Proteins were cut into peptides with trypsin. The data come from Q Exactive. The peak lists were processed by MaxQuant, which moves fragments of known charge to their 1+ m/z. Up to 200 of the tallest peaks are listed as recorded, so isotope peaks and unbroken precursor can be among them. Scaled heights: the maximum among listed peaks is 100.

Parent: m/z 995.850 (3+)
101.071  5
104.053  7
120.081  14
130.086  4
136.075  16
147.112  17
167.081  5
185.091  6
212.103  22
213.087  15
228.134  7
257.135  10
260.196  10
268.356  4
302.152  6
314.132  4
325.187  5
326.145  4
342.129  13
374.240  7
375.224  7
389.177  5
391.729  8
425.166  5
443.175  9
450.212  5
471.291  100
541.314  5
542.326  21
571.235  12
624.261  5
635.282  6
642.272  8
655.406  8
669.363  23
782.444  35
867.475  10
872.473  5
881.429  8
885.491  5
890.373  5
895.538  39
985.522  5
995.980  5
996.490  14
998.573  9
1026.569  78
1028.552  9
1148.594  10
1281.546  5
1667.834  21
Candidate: RADVVQILMPDETQAAVYNSEIAPNLK
ID confidence: firm, 99%
Modifications: none
Elemental formula: C130H213N35O43S
Explained intensity: 79%
Backbone bonds with an ion: 14 of 26
Order not fixed by the main ion series: R1-V5, P10-A15, A16-V17, N19-E21
Labelled peaks:
147.112	y1
260.196	y2
374.240	y3
471.291	y4
542.326	y5
655.406	y6
985.522	y9
1148.594	y10
541.314	b5
669.363	b6
782.444	b7
391.729	b7²⁺
895.538	b8
1026.569	b9
1667.834	b15
130.086	y1-NH3
326.145	b3-NH3
998.573	a9
185.091	int(PD-CO)
212.103	int(PN)
213.087	int(PD)
228.134	int(VQ)
325.187	int(PNL)
342.129	int(PDE)
443.175	int(PDET)
571.235	int(PDETQ)
642.272	int(PDETQA)
101.071	Imm-Q
104.053	Imm-M
136.075	Imm-Y